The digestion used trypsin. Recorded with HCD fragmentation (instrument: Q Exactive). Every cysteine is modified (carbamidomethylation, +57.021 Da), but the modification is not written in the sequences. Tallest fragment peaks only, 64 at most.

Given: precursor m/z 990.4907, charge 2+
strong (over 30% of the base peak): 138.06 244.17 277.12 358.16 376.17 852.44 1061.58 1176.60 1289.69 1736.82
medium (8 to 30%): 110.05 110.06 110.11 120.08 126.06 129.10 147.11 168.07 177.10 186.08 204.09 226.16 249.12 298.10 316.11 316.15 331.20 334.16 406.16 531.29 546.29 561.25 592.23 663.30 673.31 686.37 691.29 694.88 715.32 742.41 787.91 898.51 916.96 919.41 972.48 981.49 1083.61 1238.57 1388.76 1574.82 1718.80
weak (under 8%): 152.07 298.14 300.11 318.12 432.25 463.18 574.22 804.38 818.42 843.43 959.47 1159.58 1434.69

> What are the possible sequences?
#1 FEEGEVIDYRPVNTSPK - 99%

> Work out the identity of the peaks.
120.08 Imm-F; 129.10 y1-H2O; 147.11 y1; 226.16 y2-H2O; 244.17 y2; 249.12 a2; 277.12 b2; 298.10 int(EEG-H2O); 316.11 int(EEG); 331.20 y3; 406.16 b3; 432.25 y4; 463.18 b4; 531.29 y9^2+; 546.29 y5; 574.22 b5-H2O; 592.23 b5; 663.30 a6; 686.37 y12-NH3^2+; 691.29 b6; 694.88 y12^2+; 742.41 y7; 787.91 y14^2+; 804.38 b7; 843.43 y15-H2O^2+; 852.44 y15^2+; 898.51 y8; 916.96 y16^2+; 919.41 b8; 981.49 precursor-H2O^2+; 1061.58 y9; 1159.58 y10-NH3; 1176.60 y10; 1238.57 b10; 1289.69 y11; 1388.76 y12; 1434.69 b12; 1574.82 y14; 1718.80 b15-H2O; 1736.82 b15

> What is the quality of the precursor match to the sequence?
The theoretical value, m/z 990.4891, yields a relative error of +1.6 ppm.

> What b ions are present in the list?
b2, b3, b4, b5, b6, b7, b8, b10, b12 and b15.

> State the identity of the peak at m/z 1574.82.
The ion y14 gives the peak at m/z 1574.82; it corresponds to the last 14 residues (GEVIDYRPVNTSPK), charge 1+.